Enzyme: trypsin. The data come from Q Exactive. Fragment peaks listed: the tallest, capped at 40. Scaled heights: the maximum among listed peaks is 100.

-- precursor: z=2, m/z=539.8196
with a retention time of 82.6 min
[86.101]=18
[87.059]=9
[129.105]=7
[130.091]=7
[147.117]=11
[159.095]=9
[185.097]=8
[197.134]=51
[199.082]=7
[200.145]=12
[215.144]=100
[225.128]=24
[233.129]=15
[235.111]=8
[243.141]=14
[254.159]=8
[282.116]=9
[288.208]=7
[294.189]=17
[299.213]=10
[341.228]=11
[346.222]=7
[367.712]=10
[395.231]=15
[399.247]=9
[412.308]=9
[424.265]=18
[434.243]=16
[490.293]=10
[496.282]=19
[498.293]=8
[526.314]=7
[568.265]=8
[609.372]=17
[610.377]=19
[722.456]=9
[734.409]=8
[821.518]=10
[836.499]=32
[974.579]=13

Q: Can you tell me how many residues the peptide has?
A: Peptide length = 10 residues.

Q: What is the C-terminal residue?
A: Lysine (K).

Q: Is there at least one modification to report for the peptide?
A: None to report.

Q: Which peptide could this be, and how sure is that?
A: ELGGILTTFK
Confidence: very high
Alternative assignments: n/a

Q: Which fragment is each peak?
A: 129.11 is y1-H2O, 130.09 is y1-NH3, 147.12 is y1, 215.14 is a2, 225.13 is b2-H2O, 243.14 is b2, 294.19 is y2, 341.23 is internal LGGI, 395.23 is y3, 496.28 is y4, 609.37 is y5, 722.46 is y6, 836.50 is y8

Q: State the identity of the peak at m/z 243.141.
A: m/z 243.141, ion b2, the first 2 residues (EL), charge 1+.

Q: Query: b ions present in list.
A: b2.